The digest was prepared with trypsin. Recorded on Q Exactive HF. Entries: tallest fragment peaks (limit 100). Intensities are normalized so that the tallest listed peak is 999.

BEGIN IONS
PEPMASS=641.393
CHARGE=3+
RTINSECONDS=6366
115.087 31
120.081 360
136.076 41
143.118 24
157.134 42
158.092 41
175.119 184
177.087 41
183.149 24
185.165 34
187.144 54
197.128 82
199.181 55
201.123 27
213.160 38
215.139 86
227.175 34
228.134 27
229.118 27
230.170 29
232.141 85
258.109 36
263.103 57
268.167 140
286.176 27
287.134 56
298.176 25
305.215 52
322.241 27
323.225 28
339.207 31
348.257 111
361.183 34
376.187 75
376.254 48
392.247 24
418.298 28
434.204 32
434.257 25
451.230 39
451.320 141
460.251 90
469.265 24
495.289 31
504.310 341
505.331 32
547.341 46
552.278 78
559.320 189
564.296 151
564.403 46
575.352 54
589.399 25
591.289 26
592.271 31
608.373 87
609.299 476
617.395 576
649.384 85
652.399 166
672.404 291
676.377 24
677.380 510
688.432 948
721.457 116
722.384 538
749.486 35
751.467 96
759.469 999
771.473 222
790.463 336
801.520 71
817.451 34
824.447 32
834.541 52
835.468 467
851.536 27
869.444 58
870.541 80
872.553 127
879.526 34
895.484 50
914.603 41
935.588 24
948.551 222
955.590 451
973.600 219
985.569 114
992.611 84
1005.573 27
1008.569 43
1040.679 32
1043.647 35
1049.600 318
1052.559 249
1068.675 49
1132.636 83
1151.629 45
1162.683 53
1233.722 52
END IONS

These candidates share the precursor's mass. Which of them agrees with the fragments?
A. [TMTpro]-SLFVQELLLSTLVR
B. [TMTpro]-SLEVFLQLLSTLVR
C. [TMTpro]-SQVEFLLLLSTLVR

Candidate A: [TMTpro]-SLFVQELLLSTLVR. b and y ion matches: 12 for A, 6 for B and 9 for C.

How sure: 99%
Matched peaks: 120.081 -> imm. F | 158.092 -> y1-NH3 | 175.119 -> y1 | 305.215 -> whole tag | 392.247 -> b1 | 505.331 -> b2 | 575.352 -> y5 | 652.399 -> b3 | 688.432 -> y6 | 751.467 -> b4 | 801.520 -> y7 | 851.536 -> a5 | 879.526 -> b5 | 914.603 -> y8 | 1008.569 -> b6 | 1043.647 -> y9
Probably mixed in: [TMTpro]-AQLAAITLIIGTFER (3+), giving 451.230 -> y3 | 504.310 -> b2 | 552.278 -> y4 | 609.299 -> y5 | 617.395 -> b3 | 722.384 -> y6 | 759.469 -> b5 | 835.468 -> y7 | 872.553 -> b6 | 948.551 -> y8 | 973.600 -> b7 | 1049.600 -> y9 | 1162.683 -> y10 | 1233.722 -> y11